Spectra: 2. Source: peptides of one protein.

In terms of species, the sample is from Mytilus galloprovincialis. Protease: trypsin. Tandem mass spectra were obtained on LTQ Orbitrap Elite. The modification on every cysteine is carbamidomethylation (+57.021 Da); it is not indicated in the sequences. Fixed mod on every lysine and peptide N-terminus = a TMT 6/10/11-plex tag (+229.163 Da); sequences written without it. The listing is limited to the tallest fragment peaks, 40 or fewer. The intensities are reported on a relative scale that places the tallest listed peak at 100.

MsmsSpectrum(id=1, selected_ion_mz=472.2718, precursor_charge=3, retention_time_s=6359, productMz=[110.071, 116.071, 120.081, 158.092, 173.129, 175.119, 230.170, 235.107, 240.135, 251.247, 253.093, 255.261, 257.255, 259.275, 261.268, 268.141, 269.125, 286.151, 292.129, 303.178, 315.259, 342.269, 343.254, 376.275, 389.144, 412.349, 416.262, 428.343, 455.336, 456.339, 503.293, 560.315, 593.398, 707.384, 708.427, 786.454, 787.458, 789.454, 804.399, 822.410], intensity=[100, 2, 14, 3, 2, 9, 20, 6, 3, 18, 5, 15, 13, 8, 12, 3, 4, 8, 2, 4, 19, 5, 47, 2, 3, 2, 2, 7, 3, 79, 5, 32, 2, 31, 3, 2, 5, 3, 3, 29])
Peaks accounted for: 175.119 -> y1+, 303.178 -> y2+, 416.262 -> y3+, 503.293 -> y4+, 560.315 -> y5+, 707.384 -> y6+, 822.410 -> y7+, 343.254 -> b1+, 456.339 -> b2+, 593.398 -> b3+, 708.427 -> b4+, 158.092 -> y1-NH3+, 286.151 -> y2-NH3+, 804.399 -> y7-H2O+, 315.259 -> a1+, 428.343 -> a2+, 253.093 -> internal HD, 292.129 -> internal FGS, 110.071 -> imm(H), 120.081 -> imm(F), 230.170 -> intact tag
Possible sequences: {"ILHDFGSIQR": "99%"}

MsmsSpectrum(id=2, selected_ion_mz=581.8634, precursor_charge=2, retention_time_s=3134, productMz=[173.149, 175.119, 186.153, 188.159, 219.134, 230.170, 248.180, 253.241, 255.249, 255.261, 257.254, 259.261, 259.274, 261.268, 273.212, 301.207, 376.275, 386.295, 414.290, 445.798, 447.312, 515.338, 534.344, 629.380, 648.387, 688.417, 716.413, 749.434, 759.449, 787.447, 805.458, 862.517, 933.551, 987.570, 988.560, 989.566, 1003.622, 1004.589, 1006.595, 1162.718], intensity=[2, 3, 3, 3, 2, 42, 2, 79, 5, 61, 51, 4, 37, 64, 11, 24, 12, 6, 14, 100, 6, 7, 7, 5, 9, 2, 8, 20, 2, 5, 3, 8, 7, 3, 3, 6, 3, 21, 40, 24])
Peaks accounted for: 376.275 -> y1+, 447.312 -> y2+, 534.344 -> y3+, 648.387 -> y4+, 749.434 -> y5+, 862.517 -> y6+, 301.207 -> b1+, 414.290 -> b2+, 515.338 -> b3+, 629.380 -> b4+, 716.413 -> b5+, 787.447 -> b6+, 273.212 -> a1+, 386.295 -> a2+, 688.417 -> a5+, 759.449 -> a6+, 1162.718 -> precursor+, 230.170 -> intact tag
Possible sequences: {"AITNSAK": "99%"}

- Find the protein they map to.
  Fibrillin 1 (MGAL_10B012174, A0A8B6BVV5).

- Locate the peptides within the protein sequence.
  AITNSAK (548-554), ILHDFGSIQR (683-692).

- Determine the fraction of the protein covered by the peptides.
  17 of 752 residues covered (2%).